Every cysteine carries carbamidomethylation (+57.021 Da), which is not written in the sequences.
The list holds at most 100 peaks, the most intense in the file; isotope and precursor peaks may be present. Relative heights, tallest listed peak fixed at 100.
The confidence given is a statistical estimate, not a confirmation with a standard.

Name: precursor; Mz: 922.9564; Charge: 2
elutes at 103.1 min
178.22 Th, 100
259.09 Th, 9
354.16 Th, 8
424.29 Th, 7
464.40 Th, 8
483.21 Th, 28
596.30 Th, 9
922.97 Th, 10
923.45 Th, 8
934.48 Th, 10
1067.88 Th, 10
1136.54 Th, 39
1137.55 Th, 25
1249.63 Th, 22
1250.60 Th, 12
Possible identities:
- (-17.03)-QLEELLSDMK(+114.04)ADVTR - 0.90
Formula: C77H129N21O29S; Calculated mass: 1843.8986 Da; Intensity explained: 49%; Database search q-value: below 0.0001; Order taken from the database: Q1-E3, S7-D8, M9-R15
Assignments: y7+ = 934.48, y9+ +SD = 1136.54, y10+ +L = 1249.63, b3+ +(-17.03)-QLE = 354.16, b4+ +E = 483.21, b5+ +L = 596.30, internal EE = 259.09, y9+ iso1 = 1137.55

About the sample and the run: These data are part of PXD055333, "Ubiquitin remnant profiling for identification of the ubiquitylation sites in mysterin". The sample was obtained from Homo sapiens. Conditions of this sample: strain: HEK293T; material: cells; genotype: mysterin ATPase mutant (K2426A/K2775A) overexpression; extract: K-ε-GG ubiquitin remnant peptide enrichment. Proteins were subjected to digestion with trypsin. Fragmentation: HCD; instrument: Orbitrap Fusion Lumos.